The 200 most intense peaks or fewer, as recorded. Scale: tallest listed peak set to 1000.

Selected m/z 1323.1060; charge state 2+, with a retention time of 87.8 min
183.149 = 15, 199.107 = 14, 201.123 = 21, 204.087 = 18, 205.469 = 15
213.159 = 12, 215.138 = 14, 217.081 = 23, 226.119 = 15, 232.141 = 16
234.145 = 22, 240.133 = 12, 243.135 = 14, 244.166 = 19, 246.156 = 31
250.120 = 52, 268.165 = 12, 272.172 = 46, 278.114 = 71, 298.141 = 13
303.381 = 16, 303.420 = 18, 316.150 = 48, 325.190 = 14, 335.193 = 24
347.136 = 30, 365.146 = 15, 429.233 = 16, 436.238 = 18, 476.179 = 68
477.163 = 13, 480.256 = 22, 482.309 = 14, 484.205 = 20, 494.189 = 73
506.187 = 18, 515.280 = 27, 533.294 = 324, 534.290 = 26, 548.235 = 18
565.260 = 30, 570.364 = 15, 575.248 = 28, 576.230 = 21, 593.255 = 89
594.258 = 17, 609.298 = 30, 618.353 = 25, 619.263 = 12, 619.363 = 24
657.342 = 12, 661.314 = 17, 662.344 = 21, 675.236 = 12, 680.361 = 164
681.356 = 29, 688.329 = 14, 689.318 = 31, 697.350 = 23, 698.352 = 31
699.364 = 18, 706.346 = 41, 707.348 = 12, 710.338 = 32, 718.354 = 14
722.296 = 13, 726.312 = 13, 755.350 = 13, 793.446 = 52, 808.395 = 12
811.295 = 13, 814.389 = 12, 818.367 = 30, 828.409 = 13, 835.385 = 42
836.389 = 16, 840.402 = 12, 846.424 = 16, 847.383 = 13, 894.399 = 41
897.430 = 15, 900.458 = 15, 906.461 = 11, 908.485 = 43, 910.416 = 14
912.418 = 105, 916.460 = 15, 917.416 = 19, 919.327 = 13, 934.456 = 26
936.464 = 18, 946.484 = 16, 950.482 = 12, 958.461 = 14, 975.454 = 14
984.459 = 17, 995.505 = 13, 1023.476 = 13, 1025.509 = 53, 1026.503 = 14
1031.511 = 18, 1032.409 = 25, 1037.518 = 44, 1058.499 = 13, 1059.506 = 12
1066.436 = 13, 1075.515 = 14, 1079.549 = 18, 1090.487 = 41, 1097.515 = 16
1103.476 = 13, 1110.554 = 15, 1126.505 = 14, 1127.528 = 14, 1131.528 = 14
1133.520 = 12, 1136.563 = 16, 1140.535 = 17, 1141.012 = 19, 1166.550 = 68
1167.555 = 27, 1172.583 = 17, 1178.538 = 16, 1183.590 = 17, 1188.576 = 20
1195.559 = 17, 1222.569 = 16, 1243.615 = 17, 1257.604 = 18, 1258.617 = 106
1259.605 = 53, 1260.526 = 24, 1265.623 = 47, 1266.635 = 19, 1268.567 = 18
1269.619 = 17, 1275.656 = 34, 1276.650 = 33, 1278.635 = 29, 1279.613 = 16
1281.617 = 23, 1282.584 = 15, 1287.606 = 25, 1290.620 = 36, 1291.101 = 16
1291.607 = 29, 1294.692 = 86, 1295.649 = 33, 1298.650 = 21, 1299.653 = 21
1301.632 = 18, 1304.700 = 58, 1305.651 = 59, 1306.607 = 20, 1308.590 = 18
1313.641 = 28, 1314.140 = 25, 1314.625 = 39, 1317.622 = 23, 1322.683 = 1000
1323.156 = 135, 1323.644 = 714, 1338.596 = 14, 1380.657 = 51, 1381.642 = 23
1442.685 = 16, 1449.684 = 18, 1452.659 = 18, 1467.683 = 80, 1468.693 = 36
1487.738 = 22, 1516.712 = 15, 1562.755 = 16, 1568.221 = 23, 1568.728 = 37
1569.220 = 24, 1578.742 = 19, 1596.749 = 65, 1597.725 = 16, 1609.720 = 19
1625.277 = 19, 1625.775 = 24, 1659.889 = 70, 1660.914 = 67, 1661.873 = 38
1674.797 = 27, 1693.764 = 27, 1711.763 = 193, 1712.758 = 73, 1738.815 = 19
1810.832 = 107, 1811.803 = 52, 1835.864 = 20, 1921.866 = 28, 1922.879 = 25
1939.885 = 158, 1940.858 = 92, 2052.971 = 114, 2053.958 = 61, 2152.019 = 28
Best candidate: NYSEVIEVDESDVEEDIFPTTSK (99%)
PTMs: none
Precursor error: +2.2 ppm
Protein match: Double-strand break repair protein MRE11 (MRE11, P49959)
Location: 639-661
Species: Homo sapiens
Ions assigned:
199.107: int PT
213.159: int VI
215.138: int IE-28
217.081: int SE
234.145: y2
243.135: int IE
250.120: a2
278.114: b2
298.141: int SEV-18
316.150: int SEV
335.193: y3
347.136: b3-18
365.146: b3
429.233: int SEVI
436.238: y4
476.179: b4-18
477.163: b4-17
494.189: b4
515.280: y5-18
533.294: y5
565.260: a5
575.248: b5-18
576.230: b5-17
593.255: b5
594.258: b5+i
662.344: y6-18
680.361: y6
688.329: b6-18
689.318: b6-17
706.346: b6
707.348: b6+i
793.446: y7
818.367: b7-17
835.385: b7
836.389: b7+i
847.383: y15-18^2
906.461: a8
908.485: y8
916.460: b8-18
917.416: b8-17
934.456: b8
1037.518: y9
1166.550: y10
1167.555: y10+i
1178.538: b10
1265.623: y11
1266.635: y11+i
1380.657: y12
1449.684: y13-18
1467.683: y13
1468.693: y13+i
1578.742: y14-18
1596.749: y14
1693.764: y15-18
1711.763: y15
1712.758: y15+i
1810.832: y16
1921.866: y17-18
1922.879: y17-18+i
1939.885: y17
2052.971: y18
2053.958: y18+i
2152.019: y19

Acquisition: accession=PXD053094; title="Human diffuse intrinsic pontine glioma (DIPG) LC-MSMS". Sample organism: Homo sapiens. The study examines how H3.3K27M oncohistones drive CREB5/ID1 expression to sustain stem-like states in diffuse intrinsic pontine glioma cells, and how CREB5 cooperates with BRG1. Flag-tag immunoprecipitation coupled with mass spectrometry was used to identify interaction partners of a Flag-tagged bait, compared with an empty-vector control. Experimental condition: material: anti-Flag immunoprecipitate from whole-cell lysate; extract: Flag affinity pull-down, SDS-PAGE gel bands. The proteins underwent trypsin digestion. Instrument used: Q Exactive HF. Fragmentation used: HCD.